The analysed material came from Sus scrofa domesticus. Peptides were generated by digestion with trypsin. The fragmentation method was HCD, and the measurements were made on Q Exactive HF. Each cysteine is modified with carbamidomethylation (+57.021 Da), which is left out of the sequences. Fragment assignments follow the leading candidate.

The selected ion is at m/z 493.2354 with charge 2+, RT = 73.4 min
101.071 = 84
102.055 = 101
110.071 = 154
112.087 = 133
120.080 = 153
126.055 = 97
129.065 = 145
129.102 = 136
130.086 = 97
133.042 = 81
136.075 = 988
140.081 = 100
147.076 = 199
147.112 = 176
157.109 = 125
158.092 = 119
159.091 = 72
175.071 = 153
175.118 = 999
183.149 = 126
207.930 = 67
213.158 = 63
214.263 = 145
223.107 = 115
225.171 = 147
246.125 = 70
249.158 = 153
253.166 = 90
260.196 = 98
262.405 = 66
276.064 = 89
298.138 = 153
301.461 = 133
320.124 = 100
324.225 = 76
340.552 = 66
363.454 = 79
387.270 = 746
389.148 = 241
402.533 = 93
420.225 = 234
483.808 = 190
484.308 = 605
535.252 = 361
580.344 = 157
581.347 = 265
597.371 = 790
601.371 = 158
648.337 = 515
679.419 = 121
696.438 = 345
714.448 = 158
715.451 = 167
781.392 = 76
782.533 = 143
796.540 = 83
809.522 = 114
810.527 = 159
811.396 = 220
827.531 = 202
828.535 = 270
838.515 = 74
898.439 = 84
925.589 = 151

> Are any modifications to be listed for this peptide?
No, none.

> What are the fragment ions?
y1 +K	147.112
y2 +I	260.196
y3 +C	420.225
y4 +D	535.252
y5 +L	648.337
y6 +Y	811.396
y7 +S	898.439
b2 +SS	175.071
y1-H2O	129.102
y1-NH3	130.086
b3-H2O	320.124
a2	147.076
int LDC	389.148
Imm-C(cam)	133.042
Imm-Y	136.075

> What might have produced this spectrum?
{"SSYLDCIK": "99%"}
Likely co-fragmented peptide: RLIVDVIR (2+, m/z 492.32): y1 175.118, y3 387.270, b5 597.371, b6 696.438, y6 714.448, b7 809.522, y7 827.531